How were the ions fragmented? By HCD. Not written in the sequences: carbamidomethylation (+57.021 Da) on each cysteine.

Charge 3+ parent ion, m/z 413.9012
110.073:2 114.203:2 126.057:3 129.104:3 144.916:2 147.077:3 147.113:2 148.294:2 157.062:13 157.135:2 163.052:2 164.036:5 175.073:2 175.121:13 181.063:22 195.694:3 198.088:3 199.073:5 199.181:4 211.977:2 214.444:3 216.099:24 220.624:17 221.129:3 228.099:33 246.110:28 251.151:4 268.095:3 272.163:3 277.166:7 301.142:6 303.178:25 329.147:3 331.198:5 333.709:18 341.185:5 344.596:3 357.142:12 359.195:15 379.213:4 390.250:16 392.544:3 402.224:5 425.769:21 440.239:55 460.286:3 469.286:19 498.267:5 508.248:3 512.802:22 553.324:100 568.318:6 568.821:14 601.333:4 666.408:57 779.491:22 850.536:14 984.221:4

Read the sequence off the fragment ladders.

A neutral mass of 1238.682 Da follows from the precursor at m/z 413.9012 with charge 3+.

Start at 19.018 (water plus a proton) and follow the y series from the C-terminus:
y1 175.121: +156.103 = R
y2 303.178: +128.057 = Q
y3 440.239: +137.061 = H
y4 553.324: +113.085 = L/I
y5 666.408: +113.084 = L/I
y6 779.491: +113.083 = L/I
y7 850.536: +71.045 = A
The last y ion falls 389.15 short of MH+, which corresponds to unidentified residues

What the steps support is [389.15 Da]ALLLHQR; they leave the rest open. Read L as L or I.

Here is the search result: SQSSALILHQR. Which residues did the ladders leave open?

389.15 = SQSS (calculated 389.155)
The peptide's calculated mass is 1238.673 Da.

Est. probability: 0.99
Ion assignments:
175.121  y1
303.178  y2
440.239  y3
220.624  y3^2+
553.324  y4
277.166  y4^2+
666.408  y5
333.709  y5^2+
779.491  y6
390.250  y6^2+
850.536  y7
425.769  y7^2+
469.286  y8^2+
512.802  y9^2+
216.099  b2
568.318  y10-NH3^2+
198.088  b2-H2O
199.073  b2-NH3
147.077  SS-CO internal
157.062  SS-H2O internal
175.073  SS internal
228.099  SSA-H2O internal
246.110  SSA internal
251.151  LH internal
272.163  SAL internal
359.195  SSAL internal
379.213  LHQ internal
110.073  Imm-H